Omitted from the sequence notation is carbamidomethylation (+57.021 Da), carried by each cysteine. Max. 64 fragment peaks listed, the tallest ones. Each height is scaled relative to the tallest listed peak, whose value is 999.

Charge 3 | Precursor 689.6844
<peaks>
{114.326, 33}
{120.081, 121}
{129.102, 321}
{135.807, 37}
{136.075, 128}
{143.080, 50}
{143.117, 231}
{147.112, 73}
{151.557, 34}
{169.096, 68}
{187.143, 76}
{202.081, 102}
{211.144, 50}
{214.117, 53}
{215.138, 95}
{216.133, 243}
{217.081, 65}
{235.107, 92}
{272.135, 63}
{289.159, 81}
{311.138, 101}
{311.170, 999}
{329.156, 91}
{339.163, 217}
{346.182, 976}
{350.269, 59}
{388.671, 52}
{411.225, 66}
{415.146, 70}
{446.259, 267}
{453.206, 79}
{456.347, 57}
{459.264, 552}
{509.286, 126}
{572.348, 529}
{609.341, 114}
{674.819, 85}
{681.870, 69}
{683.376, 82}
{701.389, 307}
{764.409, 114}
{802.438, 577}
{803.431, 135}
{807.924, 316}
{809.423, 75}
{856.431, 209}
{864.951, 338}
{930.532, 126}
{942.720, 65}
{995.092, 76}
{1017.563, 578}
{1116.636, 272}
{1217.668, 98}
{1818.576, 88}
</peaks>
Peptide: (-17.03)-QGAVNSFYTVSKTEILGGGR
ID confidence: very high
Lower-ranked matches: nothing close
Formula: C91H143N25O30 | Matched intensity: 79% | Bond coverage: 13 of 19 | Taxon: Homo sapiens | Residues the ladder does not order: Q1-V4, F7-Y8, G18-R20
Annotated peaks: 289.159 -> y3+, 346.182 -> y4+, 459.264 -> y5+, 572.348 -> y6+, 701.389 -> y7+, 802.438 -> y8+, 930.532 -> y9+, 1017.563 -> y10+, 509.286 -> y10++, 1116.636 -> y11+, 1217.668 -> y12+, 609.341 -> y12++, 764.409 -> y14++, 807.924 -> y15++, 864.951 -> y16++, 339.163 -> b4+, 453.206 -> b5+, 272.135 -> y3-NH3+, 329.156 -> y4-NH3+, 683.376 -> y7-H2O+, 681.870 -> y13-H2O++, 856.431 -> y16-NH3++, 674.819 -> b13-H2O++, 311.170 -> a4+, 202.081 -> NS internal, 214.117 -> VN internal, 216.133 -> SK internal, 235.107 -> SF internal, 311.138 -> FY internal, 120.081 -> Imm-F, 136.075 -> Imm-Y

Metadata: Sample: Homo sapiens. The protease used was trypsin. The technique used to fragment the peptides was HCD.